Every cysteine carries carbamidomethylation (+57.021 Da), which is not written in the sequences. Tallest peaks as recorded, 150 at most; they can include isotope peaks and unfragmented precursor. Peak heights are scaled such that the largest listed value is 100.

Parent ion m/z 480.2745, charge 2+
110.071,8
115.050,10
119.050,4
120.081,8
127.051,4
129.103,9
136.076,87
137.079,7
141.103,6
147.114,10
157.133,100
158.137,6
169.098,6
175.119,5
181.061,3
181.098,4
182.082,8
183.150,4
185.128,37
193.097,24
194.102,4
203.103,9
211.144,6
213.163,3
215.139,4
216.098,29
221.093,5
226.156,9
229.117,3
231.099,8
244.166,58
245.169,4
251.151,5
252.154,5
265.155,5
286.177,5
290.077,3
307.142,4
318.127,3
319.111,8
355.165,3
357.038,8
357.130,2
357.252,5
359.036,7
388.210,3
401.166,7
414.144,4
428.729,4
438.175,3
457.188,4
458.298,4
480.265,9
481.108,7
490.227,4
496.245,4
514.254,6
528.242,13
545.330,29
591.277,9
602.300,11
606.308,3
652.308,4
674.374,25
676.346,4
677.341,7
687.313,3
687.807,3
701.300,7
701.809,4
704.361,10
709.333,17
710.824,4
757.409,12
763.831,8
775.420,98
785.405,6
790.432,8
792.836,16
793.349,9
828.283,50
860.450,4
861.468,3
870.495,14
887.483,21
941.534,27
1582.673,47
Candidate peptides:
* ALTESTLPK (confident)
Modified residues: none; Elemental formula: C42H74N10O15; Theoretical neutral mass: 958.5335 Da; Mass error: +1.0 ppm; Share of listed intensity explained: 40%; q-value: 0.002; Source protein: Double-stranded RNA-binding protein Staufen homolog 2 (STAU2, Q9NUL3); Location: 69-77; Observed mass: 958.534 Da; Residues the ladder does not order: A1-L2
Peak assignments:
157.13 → a2+
775.42 → y7+
244.17 → y2+
185.13 → b2+
545.33 → y5+
674.37 → y6+
870.50 → y8-H2O+
757.41 → y7-H2O+
147.11 → y1+
129.10 → y1-H2O+
226.16 → y2-H2O+
158.14 → a2+ 13C
286.18 → b3+
357.25 → y3+
458.30 → y4+
245.17 → y2+ 13C
388.21 → y7++
318.13 → int TES

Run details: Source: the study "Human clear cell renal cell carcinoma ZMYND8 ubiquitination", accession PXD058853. In terms of species, the sample is from Homo sapiens. Conditions of this sample: strain: HEK293T; material: cell lysate immunoprecipitate; genotype: overexpression of tagged ZMYND8, ubiquitin and SPOP. Enzyme: trypsin. Spectrometer: LTQ Orbitrap Elite. Processing: isotope clusters collapsed and converted to charge 1; other peaks left as measured.